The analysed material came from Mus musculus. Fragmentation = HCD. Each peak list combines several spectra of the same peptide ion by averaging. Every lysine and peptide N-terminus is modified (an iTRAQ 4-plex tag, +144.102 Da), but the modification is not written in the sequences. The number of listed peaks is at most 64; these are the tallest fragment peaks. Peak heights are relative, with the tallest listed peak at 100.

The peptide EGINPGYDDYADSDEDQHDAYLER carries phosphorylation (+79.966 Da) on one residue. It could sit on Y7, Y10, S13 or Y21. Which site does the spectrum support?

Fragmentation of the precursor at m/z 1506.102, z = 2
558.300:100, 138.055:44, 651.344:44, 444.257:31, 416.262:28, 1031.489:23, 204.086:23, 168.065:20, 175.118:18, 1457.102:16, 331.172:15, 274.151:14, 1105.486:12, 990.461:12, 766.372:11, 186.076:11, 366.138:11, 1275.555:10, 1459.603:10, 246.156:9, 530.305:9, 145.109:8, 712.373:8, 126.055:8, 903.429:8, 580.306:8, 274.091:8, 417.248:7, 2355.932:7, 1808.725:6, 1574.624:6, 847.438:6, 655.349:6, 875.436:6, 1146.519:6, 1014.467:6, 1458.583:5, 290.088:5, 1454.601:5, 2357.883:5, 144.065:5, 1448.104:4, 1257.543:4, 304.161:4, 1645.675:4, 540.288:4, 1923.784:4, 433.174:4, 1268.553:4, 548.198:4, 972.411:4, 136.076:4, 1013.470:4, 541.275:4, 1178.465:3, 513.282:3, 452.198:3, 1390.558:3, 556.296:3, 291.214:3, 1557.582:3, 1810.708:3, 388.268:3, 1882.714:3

There is a fit between b_10 at 1268.553 and y_12 at 1557.582 and S13, and none between b_10 at 1268.553 and y_12 at 1557.582 and Y10. b_7 at 875.436, b_8 at 990.461 and b_9 at 1105.486 can be explained by S13 but not by Y7. Agreement with y_5 at 651.344, y_6 at 766.372 and y_8 at 1031.489 is found for S13 but not for Y21. The site of modification is S13; the peptide is EGINPGYDDYADS(+79.97)DEDQHDAYLER.

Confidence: 99%
Fragment matches: imm Y = 136.08 | whole tag = 145.11 | y_1 = 175.12 | a_1 = 246.16 | b_1 = 274.15 | y_2 = 304.16 | b_2 = 331.17 | a_3 = 416.26 | y_3 = 417.25 | PGYD internal = 433.17 | b_3 = 444.26 | a_4 = 530.31 | b_4-H2O = 540.29 | b_4-NH3 = 541.28 | PGYDD internal = 548.20 | b_4 = 558.30 | y_4 = 580.31 | y_5 = 651.34 | b_5 = 655.35 | b_6 = 712.37 | y_6 = 766.37 | a_7 = 847.44 | b_7 = 875.44 | y_7 = 903.43 | b_8 = 990.46 | y_8-H2O = 1013.47 | y_8-NH3 = 1014.47 | y_8 = 1031.49 | b_9 = 1105.49 | y_9 = 1146.52 | y_20-H3PO4^2 = 1178.47 | y_10-H2O = 1257.54 | b_10 = 1268.55 | y_10 = 1275.56 | precursor-H3PO4^2 = 1457.10 | y_12-H3PO4 = 1459.60 | y_12 = 1557.58 | y_13-H3PO4 = 1574.62 | y_14-H3PO4 = 1645.68 | y_15-H3PO4 = 1808.73 | y_20-H3PO4 = 2355.93